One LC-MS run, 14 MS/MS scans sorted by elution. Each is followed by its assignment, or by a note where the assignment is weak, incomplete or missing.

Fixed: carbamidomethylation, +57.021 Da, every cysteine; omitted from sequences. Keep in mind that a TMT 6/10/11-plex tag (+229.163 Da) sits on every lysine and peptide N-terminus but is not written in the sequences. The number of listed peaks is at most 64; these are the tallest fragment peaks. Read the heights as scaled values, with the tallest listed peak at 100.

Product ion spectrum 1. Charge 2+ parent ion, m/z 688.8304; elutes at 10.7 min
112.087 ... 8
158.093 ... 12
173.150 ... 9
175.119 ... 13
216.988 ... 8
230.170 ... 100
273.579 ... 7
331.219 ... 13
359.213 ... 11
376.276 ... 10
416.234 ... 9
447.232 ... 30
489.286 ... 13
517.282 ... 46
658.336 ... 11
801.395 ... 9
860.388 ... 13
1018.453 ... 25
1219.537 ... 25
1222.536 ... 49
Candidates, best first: unknown

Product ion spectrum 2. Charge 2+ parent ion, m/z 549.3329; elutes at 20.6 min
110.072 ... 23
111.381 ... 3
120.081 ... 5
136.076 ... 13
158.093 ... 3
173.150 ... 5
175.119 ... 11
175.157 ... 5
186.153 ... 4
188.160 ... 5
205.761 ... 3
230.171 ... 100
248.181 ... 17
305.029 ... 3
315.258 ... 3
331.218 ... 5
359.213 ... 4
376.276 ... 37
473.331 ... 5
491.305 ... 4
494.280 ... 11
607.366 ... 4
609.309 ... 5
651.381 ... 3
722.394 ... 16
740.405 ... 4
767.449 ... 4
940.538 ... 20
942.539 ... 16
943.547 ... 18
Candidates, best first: unidentified

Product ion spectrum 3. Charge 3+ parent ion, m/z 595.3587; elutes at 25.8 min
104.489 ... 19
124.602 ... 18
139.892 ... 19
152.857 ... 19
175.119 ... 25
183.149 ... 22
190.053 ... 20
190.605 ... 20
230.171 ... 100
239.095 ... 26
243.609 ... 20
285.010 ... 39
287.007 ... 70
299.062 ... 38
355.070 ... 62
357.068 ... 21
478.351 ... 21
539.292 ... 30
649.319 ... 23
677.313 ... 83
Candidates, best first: not identified

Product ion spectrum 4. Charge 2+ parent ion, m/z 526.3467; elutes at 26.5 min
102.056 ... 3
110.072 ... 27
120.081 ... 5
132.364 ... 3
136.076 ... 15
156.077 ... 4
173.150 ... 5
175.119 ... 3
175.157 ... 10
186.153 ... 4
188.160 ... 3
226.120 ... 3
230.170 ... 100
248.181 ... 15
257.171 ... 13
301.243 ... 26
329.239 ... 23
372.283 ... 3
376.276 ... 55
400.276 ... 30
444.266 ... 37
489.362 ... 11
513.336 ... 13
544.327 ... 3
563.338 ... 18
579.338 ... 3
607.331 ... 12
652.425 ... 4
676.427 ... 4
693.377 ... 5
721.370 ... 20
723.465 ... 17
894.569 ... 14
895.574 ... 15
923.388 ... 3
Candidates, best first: no confident match

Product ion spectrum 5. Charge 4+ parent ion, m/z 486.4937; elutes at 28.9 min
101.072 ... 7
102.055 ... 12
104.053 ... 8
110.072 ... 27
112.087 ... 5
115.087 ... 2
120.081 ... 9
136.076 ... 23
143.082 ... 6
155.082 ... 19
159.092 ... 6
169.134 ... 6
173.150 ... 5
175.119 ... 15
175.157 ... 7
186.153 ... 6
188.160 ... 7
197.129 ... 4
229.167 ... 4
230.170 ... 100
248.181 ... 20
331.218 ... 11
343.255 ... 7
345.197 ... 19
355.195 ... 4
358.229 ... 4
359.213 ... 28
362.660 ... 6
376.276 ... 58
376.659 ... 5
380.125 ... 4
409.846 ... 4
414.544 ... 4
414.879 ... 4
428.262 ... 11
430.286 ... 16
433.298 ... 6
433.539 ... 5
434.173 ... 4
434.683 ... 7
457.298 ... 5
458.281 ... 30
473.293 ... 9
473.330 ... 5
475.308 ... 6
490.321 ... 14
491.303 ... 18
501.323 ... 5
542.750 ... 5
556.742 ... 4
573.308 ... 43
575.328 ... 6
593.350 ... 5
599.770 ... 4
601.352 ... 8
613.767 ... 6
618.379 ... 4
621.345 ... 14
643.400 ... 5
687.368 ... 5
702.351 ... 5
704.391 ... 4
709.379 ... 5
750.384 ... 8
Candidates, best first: not identified

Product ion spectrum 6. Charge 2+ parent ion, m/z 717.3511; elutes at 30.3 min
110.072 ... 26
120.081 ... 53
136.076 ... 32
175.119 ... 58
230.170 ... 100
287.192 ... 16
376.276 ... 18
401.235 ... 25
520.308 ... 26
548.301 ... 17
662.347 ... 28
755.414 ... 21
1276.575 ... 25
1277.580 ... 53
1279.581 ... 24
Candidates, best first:
#1 GNFNYGEFTR | 90%
Chemical formula: C62[13C]4H93N16[15N]O19
Peaks accounted for: 120.081: F immonium | 136.076: Y immonium | 175.119: y1 | 230.170: tag ion | 287.192: b1 | 401.235: b2 | 520.308: a3 | 548.301: b3 | 662.347: b4

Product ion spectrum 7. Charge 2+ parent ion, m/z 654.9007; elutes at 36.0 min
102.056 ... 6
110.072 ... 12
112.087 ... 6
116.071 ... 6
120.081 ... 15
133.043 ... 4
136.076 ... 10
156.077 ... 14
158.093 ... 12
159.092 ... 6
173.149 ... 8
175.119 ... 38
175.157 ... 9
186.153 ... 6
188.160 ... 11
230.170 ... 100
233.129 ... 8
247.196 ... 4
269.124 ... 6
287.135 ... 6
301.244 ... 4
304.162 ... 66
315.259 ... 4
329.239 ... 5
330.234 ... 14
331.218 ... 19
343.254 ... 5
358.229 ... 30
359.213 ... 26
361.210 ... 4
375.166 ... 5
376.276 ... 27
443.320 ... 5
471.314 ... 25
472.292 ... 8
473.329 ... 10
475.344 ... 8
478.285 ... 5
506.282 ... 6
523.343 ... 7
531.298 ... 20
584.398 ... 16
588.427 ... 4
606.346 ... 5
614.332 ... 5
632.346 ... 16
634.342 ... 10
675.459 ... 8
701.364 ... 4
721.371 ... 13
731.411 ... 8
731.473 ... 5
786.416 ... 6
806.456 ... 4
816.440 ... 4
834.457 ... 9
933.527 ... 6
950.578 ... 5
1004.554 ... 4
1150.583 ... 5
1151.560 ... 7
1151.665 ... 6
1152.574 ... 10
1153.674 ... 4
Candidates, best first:
#1 EFQSLVK | 90%
Chemical formula: C55[13C]8H103N11[15N]2O16
Peaks accounted for: 102.056: E immonium | 120.081: F immonium | 230.170: tag ion | 331.218: a1 | 359.213: b1 | 376.276: y1 | 475.344: y2 | 478.285: a2 | 506.282: b2 | 588.427: y3 | 606.346: a3 | 634.342: b3 | 675.459: y4 | 721.371: b4 | 806.456: a5 | 816.440: b5-18 | 834.457: b5 | 933.527: b6 | 950.578: y6

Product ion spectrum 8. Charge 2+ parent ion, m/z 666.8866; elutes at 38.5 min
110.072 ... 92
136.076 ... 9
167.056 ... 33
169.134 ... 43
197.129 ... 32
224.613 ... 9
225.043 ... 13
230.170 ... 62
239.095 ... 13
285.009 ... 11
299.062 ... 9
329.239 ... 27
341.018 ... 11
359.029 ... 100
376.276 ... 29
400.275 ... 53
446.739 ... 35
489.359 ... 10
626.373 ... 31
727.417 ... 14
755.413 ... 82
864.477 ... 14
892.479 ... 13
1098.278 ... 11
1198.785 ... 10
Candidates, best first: no confident match

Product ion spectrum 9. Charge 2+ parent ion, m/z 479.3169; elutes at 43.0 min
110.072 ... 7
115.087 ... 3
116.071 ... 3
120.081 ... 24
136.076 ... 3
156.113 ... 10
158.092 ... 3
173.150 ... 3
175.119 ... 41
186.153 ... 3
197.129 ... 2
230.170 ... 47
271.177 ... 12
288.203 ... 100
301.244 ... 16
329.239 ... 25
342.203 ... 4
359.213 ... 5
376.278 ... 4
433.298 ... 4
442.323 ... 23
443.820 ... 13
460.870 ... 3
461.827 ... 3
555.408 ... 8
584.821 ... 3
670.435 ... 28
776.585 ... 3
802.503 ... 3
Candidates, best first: unidentified

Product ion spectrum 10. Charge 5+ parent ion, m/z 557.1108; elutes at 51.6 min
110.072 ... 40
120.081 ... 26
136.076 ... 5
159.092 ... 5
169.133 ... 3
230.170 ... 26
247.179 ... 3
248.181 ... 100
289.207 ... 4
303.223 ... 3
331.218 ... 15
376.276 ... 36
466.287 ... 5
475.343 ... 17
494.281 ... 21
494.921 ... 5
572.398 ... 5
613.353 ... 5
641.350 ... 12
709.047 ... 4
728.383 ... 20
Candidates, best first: no peptide assigned

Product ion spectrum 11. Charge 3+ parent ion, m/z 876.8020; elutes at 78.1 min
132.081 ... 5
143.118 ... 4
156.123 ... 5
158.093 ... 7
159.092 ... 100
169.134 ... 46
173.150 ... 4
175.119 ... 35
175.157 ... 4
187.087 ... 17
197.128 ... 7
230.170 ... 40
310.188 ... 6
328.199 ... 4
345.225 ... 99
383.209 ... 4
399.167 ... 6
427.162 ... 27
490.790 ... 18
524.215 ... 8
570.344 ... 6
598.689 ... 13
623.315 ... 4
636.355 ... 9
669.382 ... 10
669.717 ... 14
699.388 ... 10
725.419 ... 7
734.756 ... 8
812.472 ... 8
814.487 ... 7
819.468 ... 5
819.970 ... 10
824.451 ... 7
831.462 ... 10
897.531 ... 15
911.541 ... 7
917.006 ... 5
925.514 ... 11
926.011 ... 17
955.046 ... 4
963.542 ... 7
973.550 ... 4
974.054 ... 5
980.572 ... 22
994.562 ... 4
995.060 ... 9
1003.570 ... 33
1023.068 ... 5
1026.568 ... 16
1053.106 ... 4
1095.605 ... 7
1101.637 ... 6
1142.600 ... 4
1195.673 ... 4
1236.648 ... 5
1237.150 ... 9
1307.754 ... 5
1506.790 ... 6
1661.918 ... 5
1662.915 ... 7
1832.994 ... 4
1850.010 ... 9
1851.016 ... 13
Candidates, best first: no reliable match

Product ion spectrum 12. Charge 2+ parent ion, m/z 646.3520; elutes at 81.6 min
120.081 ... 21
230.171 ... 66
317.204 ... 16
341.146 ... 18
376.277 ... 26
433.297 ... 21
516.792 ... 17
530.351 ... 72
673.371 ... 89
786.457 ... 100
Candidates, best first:
#1 SADQMPGK | 80%
Peaks accounted for: 230.171: tag ion | 317.204: b1 | 376.277: y1 | 433.297: y2 | 530.351: y3

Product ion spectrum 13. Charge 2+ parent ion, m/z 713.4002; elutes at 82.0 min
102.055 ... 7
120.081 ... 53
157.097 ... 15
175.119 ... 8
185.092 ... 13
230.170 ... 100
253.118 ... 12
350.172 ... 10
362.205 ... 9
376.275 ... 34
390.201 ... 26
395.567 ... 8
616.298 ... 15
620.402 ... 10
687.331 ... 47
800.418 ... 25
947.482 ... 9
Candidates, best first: not identified

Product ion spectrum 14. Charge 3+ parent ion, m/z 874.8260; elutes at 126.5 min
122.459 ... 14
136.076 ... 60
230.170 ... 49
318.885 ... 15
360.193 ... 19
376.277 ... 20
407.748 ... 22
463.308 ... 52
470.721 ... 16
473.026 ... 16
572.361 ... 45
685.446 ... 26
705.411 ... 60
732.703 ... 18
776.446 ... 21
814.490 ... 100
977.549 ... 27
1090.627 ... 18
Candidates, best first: not identified

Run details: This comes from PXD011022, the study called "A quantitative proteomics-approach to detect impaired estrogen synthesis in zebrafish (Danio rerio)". Origin (species): Danio rerio. Conditions of this sample: material: testis; time: 21 days exposure. Enzymatic digestion was performed using trypsin. The instrument used was Q Exactive.